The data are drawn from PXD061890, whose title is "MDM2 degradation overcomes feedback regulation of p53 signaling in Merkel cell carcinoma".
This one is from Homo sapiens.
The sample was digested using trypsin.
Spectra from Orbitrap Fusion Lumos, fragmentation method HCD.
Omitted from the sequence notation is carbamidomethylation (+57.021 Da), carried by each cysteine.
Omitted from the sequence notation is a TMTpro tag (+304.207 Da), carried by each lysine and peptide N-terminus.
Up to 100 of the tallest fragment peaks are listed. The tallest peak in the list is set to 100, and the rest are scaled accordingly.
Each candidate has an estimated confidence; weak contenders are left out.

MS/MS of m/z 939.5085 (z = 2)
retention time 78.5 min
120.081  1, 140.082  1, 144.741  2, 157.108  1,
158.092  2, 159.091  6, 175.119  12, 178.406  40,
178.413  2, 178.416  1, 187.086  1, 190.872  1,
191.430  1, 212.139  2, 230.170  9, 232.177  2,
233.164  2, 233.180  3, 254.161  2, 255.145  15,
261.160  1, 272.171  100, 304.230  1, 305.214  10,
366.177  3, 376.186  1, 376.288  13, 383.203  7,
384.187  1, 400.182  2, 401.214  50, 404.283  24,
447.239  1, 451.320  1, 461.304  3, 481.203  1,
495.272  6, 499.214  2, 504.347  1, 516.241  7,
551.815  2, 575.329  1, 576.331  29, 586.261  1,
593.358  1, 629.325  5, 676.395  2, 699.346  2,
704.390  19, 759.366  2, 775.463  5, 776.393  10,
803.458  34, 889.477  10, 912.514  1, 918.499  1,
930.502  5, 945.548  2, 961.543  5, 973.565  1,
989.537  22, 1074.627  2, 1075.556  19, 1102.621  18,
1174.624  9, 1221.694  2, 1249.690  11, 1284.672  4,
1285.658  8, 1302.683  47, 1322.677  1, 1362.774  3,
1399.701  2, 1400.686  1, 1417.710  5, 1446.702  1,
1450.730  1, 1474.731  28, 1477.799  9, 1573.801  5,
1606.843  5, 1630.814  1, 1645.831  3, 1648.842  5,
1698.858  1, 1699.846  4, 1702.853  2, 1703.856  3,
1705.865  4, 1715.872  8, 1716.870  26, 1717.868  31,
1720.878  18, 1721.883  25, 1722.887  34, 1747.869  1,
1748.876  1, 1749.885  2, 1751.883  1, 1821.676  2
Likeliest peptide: VGDQVWLFIDEPR
Certainty: confident
PTMs: only the fixed ones | Formula: C81[13C]7H133N19[15N]2O24 | Intensity explained: 68% | Cleavages seen: 12 of 12 | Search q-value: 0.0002 | From protein: Alanine--tRNA ligase, cytoplasmic (AARS1, P49588) | Residues: 585-597 | Precursor neutral mass: 1877.002 Da | Order not shown by the fragments: none
What each peak is:
175.119	y1+
272.171	y2+
401.214	y3+
516.241	y4+
629.325	y5+
776.393	y6+
889.477	y7+
1075.556	y8+
1174.624	y9+
1302.683	y10+
1417.710	y11+
1474.731	y12+
404.283	b1+
461.304	b2+
576.331	b3+
704.390	b4+
803.458	b5+
989.537	b6+
1102.621	b7+
1249.690	b8+
1362.774	b9+
1477.799	b10+
1606.843	b11+
157.108	y1-H2O+
158.092	y1-NH3+
254.161	y2-H2O+
255.145	y2-NH3+
383.203	y3-H2O+
384.187	y3-NH3+
499.214	y4-NH3+
759.366	y6-NH3+
1284.672	y10-H2O+
1285.658	y10-NH3+
1399.701	y11-H2O+
1400.686	y11-NH3+
376.288	a1+
676.395	a4+
775.463	a5+
961.543	a6+
1074.627	a7+
1221.694	a8+
930.502	precursor-H2O++
233.164	int LF-CO
261.160	int LF
376.186	int FID
400.182	int GDQV
447.239	int WLF
120.081	immonium F
159.091	immonium W
305.214	cleaved tag